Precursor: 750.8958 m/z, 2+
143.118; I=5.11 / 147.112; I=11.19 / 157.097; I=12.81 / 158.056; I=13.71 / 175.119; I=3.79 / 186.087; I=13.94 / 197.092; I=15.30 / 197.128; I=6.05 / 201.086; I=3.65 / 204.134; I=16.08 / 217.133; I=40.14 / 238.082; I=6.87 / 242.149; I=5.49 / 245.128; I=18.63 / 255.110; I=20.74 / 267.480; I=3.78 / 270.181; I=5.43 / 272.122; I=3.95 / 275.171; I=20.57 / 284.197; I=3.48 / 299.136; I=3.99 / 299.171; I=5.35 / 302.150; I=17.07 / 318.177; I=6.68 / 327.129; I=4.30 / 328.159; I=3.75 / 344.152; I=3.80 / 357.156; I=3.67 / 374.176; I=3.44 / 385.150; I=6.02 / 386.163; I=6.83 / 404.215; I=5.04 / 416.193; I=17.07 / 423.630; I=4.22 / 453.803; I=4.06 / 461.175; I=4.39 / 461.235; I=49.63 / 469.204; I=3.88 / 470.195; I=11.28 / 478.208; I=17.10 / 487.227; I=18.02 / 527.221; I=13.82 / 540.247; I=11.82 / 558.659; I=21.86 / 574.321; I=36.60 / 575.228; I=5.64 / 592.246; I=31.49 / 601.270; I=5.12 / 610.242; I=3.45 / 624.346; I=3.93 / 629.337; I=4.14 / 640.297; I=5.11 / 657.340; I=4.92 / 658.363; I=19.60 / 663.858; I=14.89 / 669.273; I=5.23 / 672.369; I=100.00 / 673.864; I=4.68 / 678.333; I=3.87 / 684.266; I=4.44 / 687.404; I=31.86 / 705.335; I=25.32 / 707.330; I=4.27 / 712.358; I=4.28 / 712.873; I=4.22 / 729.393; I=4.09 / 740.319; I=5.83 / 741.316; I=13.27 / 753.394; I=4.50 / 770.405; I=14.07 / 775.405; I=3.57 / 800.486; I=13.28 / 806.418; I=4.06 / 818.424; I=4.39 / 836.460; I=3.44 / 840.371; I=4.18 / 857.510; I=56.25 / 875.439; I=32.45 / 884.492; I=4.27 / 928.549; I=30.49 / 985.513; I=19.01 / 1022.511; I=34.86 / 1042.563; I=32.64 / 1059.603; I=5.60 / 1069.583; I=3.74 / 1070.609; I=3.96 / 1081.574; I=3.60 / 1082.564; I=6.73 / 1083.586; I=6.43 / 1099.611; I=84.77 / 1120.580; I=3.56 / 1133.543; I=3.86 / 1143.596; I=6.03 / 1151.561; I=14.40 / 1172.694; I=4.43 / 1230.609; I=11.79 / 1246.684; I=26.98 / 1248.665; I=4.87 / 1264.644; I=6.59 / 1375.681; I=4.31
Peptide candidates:
#1 [+43.0058]-NPFGNAGLLLGEAGK (confidence 0.99)
Formula: C66H105N19O21
Error: +2.5 ppm
Intensity explained: 53%
Protein's organism: Homo sapiens
Fragment ions:
147.112	y1
204.134	y2
275.171	y3
404.215	y4
461.235	y5
574.321	y6
687.404	y7
800.486	y8
857.510	y9
928.549	y10
1099.611	y12
1246.684	y13
672.369	y14(2+)
158.056	b1
255.110	b2
663.858	y14-17(2+)
238.082	b2-17
385.150	b3-17
186.087	NA internal
201.086	EA internal
217.133	PF-28 internal
242.149	AGL internal
245.128	PF internal
284.197	GLL internal
302.150	PFG internal
416.193	PFGN internal
487.227	PFGNA internal

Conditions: The specimen is from Homo sapiens. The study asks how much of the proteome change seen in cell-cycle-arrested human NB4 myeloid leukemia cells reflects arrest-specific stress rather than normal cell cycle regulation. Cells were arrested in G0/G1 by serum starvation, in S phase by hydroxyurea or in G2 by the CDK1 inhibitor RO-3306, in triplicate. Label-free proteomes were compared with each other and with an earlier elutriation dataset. The sample: strain: NB4; material: cells; medium: RPMI-1640; method: label-free nanoLC-MS/MS, Q Exactive, Top10 HCD. The enzyme used for digestion was trypsin. Fragmentation method: HCD.